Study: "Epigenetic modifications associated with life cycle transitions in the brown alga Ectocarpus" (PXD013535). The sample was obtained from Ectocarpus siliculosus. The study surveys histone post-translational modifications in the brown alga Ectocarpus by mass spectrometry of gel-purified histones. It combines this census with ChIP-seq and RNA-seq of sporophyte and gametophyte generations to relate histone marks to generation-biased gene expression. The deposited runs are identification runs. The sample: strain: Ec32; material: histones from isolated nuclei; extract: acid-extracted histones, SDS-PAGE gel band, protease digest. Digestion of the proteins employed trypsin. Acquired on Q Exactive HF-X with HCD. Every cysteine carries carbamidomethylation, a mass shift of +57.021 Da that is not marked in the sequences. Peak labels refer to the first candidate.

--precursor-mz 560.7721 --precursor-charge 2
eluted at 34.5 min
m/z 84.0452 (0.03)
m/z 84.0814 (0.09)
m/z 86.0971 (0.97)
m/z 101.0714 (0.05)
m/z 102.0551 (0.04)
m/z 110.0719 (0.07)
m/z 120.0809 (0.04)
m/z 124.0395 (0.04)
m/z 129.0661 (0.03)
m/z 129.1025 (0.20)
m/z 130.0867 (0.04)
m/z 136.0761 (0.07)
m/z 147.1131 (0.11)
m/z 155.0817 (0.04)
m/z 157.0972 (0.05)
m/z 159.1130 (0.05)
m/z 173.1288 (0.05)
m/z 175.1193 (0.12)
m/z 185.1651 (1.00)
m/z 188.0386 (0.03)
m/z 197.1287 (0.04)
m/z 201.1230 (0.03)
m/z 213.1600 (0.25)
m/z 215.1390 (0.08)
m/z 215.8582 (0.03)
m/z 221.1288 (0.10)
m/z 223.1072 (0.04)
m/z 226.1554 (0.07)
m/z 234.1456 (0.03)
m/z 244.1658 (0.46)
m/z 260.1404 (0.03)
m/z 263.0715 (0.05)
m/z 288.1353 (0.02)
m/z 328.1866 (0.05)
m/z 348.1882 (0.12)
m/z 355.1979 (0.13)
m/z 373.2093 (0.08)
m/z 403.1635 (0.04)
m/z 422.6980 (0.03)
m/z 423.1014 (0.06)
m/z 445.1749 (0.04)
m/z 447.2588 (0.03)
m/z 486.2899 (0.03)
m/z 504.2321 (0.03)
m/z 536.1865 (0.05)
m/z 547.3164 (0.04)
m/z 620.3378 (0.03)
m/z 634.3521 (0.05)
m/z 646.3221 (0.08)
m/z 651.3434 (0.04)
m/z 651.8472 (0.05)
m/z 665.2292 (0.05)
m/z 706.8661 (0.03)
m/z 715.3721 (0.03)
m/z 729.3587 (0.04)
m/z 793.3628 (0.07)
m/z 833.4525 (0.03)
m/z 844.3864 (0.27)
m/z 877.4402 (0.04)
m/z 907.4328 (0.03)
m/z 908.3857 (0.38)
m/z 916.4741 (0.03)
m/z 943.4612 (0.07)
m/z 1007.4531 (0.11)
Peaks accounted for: {"147.11": "y1 +K", "244.17": "y2 +P", "373.21": "y3 +E", "486.29": "y4 +I", "646.32": "y5 +C", "793.36": "y6 +M[+15.9949]", "908.39": "y7 +D", "1007.45": "y8 +V", "504.23": "y8++", "213.16": "b2 +IV", "328.19": "b3 +D", "129.10": "y1-H2O", "130.09": "y1-NH3", "226.16": "y2-H2O", "355.20": "y3-H2O", "729.36": "y6-CH4SO", "844.39": "y7-CH4SO", "943.46": "y8-CH4SO", "185.17": "a2", "263.07": "int(DM[+15.9949])", "403.16": "int(CIE)", "423.10": "int(DM[+15.9949]C)", "536.19": "int(DM[+15.9949]CI)", "84.05": "immonium E-H2O", "84.08": "immonium K-NH3", "86.10": "immonium L/I", "102.06": "immonium E"}
Proposed peptide: IVDM[+15.9949]CIEPK [almost certain]
PTMs: oxidation on M4; Formula: C47H81N11O16S2; Explained intensity: 74%; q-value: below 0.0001; From protein: Manganese stabilising protein (PsbO, D8LG03); Protein positions: 117-125; Precursor neutral mass: 1119.530 Da; Residues the ladder does not order: none